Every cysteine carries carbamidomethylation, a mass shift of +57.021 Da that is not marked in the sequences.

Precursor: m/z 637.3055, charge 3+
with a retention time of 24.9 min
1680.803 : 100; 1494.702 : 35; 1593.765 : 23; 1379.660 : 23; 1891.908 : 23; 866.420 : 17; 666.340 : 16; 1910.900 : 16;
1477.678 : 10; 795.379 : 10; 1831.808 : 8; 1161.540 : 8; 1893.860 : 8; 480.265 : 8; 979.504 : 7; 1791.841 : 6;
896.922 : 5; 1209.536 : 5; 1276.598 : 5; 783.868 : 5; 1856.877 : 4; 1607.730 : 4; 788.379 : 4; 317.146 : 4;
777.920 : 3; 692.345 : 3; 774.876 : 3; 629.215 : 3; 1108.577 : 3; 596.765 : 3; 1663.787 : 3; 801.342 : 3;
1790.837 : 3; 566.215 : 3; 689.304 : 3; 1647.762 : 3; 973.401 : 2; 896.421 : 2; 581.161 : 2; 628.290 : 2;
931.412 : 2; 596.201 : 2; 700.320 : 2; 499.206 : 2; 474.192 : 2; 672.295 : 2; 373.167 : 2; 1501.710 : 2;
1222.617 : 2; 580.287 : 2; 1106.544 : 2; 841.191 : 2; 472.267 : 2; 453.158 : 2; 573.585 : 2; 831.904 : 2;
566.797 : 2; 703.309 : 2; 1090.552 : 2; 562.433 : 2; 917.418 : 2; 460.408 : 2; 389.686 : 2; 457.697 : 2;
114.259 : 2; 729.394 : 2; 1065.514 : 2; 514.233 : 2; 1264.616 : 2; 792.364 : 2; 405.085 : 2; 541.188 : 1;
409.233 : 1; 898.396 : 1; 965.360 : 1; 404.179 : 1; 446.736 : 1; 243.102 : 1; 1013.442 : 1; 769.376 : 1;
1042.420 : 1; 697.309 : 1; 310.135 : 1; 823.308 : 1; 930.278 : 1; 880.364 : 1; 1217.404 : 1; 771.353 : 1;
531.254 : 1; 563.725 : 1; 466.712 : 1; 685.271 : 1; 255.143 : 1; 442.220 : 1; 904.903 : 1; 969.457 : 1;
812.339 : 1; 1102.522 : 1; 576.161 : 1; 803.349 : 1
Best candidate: TQSVDSANQLAEWAHRP (prob. 99%)
PTMs: none
Molecular formula: C81H124N26O28
Calculated monoisotopic mass: 1908.9078 Da
Precursor error: -6.9 ppm
Explained intensity: 59%
Bonds covered: 12 of 16
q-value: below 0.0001
From protein: Ammonium transporter (PDIGIT_LOCUS770, A0A9W4U0E2)
Taxon: Periconia digitata
Neutral mass: 1908.895 Da
Residues whose order the peaks leave open: T1-Q2, S6-A7, H15-P17
Ions assigned:
- y15, 1680.803
- y13, 1494.702
- y14, 1593.765
- y12, 1379.660
- y7, 866.420
- y5, 666.340
- y13-NH3, 1477.678
- y6, 795.379
- y4, 480.265
- y8, 979.504
- y16-NH3, 1791.841
- y14-H2O(2+), 788.379
- b3, 317.146
- y15-NH3, 1663.787
- y16-H2O, 1790.837
- b7, 689.304
- y16-NH3(2+), 896.421
- b9, 931.412
- internal-VDSA, 373.167
- b14, 1501.710
- y15-H2O(2+), 831.904
- y9-NH3, 1090.552
- y6-NH3(2+), 389.686
- y3, 409.233
- y2-NH3, 255.143
- b8, 803.349

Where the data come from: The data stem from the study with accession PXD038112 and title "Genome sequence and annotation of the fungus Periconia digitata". Sample source (organism): Periconia digitata. Sample conditions: strain: Y3 (CNCM I-4278); material: mycelium. Protein cleavage by trypsin. These spectra were measured on timsTOF Pro.